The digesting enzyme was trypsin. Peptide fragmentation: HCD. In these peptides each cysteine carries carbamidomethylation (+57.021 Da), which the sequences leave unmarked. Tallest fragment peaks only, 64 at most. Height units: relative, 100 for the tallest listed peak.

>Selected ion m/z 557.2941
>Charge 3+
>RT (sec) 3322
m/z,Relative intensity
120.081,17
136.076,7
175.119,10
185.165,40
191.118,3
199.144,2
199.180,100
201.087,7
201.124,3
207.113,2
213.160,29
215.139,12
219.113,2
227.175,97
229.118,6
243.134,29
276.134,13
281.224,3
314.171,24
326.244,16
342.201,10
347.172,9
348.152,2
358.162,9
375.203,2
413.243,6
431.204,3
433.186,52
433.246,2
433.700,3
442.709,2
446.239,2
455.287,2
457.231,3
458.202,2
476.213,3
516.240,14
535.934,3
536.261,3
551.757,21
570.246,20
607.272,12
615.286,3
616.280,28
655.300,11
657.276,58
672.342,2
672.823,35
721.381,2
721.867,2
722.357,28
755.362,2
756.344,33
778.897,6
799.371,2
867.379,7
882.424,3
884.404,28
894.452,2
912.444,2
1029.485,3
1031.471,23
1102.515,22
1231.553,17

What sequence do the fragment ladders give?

Precursor neutral mass is 1668.860 Da (m/z 557.2941, charge state 3+).

y series read C-terminus first; origin at water plus a proton (19.018):
y1 175.119: +156.101 = R
y(n) 755.362: +580.243 = an unassigned stretch
y(n) 884.404: +129.042 = tentatively E
y(n) 1031.471: +147.067 = F
y(n) 1102.515: +71.044 = A
y(n) 1231.553: +129.038 = E
Spacing between the final y ion and MH+: 438.31 = an unassigned stretch

b series | from N-terminus | start H+ (1.007):
b2 227.175: +226.168 = tentatively L/I + L/I
b3 326.244: +99.069 = V

Given the precursor mass, the b ion at 326.244 and the y ion at 1231.553 break bonds that are 113.08 apart: L/I

So far the sequence reads {226.168}VLEAF{129.042}{580.243}R, with masses in place of the unread parts. Each L may be isoleucine.

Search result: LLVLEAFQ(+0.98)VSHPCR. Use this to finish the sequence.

Gap 226.168 -> LL (226.168)
Gap 129.042 -> Q(+0.98) (129.043)
Gap 580.243 -> VSHPC(+57.02) (580.243)
Peptide mass: 1668.866 Da (calculated).

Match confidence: very high
Ions assigned:
  199.180 a2
  227.175 b2
  185.165 LV-CO internal
  672.823 y11++
  213.160 LV internal
  243.134 LE internal
  722.357 y12++
  884.404 y7
  616.280 y10++
  314.171 LEA internal
  1031.471 y8
  1102.515 y9
  551.757 y9++
  1231.553 y10
  120.081 imm F
  326.244 b3
  516.240 y8++
  215.139 LE-CO internal
  607.272 y10-H2O++
  175.119 y1
  342.201 VLE internal
  867.379 y7-NH3
  201.087 EA internal
  229.118 Q(+0.98)V internal
  778.897 y13++
  201.124 Q(+0.98)V-CO internal
  433.700 y7-H2O++
  191.118 AF-CO internal
  442.709 y7++
  755.362 y6
  219.113 AF internal
  455.287 LVLE internal